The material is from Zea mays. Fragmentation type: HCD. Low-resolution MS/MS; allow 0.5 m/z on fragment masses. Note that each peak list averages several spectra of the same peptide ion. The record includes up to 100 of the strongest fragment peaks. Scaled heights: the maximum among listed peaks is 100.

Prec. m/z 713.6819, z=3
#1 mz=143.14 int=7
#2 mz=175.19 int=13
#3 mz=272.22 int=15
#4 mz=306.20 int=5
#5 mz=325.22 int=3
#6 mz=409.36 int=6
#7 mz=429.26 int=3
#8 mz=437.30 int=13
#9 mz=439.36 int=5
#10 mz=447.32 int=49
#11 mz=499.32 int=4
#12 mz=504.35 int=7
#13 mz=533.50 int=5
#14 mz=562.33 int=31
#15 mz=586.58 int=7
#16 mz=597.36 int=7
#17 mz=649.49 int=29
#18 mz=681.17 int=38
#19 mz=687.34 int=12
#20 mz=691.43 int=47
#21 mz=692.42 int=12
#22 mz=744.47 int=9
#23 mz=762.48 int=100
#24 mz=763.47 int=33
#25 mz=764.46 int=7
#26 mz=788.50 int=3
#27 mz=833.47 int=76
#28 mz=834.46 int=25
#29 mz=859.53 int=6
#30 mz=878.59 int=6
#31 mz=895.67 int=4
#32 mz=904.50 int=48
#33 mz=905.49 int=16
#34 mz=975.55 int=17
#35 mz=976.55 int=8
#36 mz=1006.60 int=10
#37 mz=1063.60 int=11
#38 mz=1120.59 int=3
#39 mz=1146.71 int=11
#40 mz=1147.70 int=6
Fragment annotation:
* 175.19 = y1 +R
* 447.32 = y5
* 562.33 = y6 +D
* 691.43 = y7 +E
* 833.47 = y9 +AA
* 904.50 = y10 +A
* 975.55 = y11 +A
* 437.30 = b4
* 649.49 = b6 +IV
* 325.22 = b6²⁺
* 439.36 = b8²⁺ +ID
* 1006.60 = b9 +E
* 1063.60 = b10 +G
* 429.26 = y5-H2O
* 306.20 = b3-H2O
* 859.53 = b8-H2O
* 1146.71 = b11-H2O
* 409.36 = a4
* 744.47 = b7-H2O or y8-H2O
* 762.48 = y8 or b7
* 692.42 = y7 13C
* 834.46 = y9 13C
* 905.49 = y10 13C
* 976.55 = y11 13C
* 1147.70 = b11-H2O 13C
Sequence: EGHLIVIDEGTAAAAEDGSGAR (prob. 99%)
Modified residues: none
Molecular formula: C88H143N27O35
Calculated monoisotopic mass: 2138.0240 Da
Share of listed intensity explained: 78%
Bond coverage: 12 of 21